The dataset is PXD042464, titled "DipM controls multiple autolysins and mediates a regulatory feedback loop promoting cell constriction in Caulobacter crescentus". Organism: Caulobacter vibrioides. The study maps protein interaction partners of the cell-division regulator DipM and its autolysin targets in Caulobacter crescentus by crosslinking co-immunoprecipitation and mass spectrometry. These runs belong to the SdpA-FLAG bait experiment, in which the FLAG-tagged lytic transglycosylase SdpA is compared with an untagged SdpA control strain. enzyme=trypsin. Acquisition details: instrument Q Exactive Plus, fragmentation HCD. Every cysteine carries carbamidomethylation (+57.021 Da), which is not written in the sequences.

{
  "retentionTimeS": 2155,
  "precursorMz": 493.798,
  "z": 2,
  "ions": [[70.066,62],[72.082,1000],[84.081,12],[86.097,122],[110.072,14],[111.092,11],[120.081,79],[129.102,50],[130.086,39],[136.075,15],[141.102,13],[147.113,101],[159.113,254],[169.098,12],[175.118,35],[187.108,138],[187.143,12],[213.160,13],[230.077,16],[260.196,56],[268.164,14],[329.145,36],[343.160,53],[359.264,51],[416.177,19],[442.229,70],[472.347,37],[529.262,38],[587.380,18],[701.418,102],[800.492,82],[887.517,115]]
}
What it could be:
1. VSVNDIVIK | confident
PTMs: none
Formula: C44H79N11O14
Monoisotopic mass: 985.5808 Da
Source protein: Acetyltransferase component of pyruvate dehydrogenase complex (CCNA_01803, A0A0H3C893)
Position in protein: 257-265
Protein's organism: Caulobacter vibrioides
Ion assignments: 147.113 (y(1)+) | 260.196 (y(2)+) | 359.264 (y(3)+) | 472.347 (y(4)+) | 587.380 (y(5)+) | 701.418 (y(6)+) | 800.492 (y(7)+) | 887.517 (y(8)+) | 187.108 (b(2)+) | 129.102 (y(1)-H2O+) | 130.086 (y(1)-NH3+) | 169.098 (b(2)-H2O+) | 268.164 (b(3)-H2O+) | 159.113 (a(2)+) | 213.160 (internal IV) | 230.077 (internal ND) | 329.145 (internal VND) | 343.160 (internal NDI) | 416.177 (internal SVND) | 442.229 (internal VNDI) | 72.082 (V immonium) | 84.081 (K-NH3 immonium) | 86.097 (L/I immonium)